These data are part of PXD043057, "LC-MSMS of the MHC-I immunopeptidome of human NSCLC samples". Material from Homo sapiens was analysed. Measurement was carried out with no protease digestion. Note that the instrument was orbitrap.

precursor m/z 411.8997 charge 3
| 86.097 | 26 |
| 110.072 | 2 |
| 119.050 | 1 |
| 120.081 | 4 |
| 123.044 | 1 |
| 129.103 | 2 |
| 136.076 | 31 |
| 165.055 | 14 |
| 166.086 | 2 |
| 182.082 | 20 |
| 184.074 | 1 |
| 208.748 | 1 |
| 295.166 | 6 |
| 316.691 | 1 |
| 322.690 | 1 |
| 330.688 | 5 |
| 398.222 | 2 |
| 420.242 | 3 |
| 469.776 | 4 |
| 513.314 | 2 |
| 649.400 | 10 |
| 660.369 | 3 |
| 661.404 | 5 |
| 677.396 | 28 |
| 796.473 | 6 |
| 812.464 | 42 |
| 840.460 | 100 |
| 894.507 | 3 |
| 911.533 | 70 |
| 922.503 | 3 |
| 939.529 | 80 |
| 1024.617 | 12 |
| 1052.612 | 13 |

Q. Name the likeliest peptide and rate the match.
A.
  RRLNHYVLY, very high, 99%

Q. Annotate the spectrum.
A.
86.097	imm(L/I)
110.072	imm(H)
136.076	imm(Y)
182.082	y(1)
295.166	y(2)
330.688	b(5)-NH3++
649.400	a(5)
660.369	b(5)-NH3
677.396	b(5)
812.464	a(6)
840.460	b(6)
911.533	a(7)
922.503	b(7)-NH3
939.529	b(7)
1024.617	a(8)
1052.612	b(8)

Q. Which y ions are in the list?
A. y1 and y2.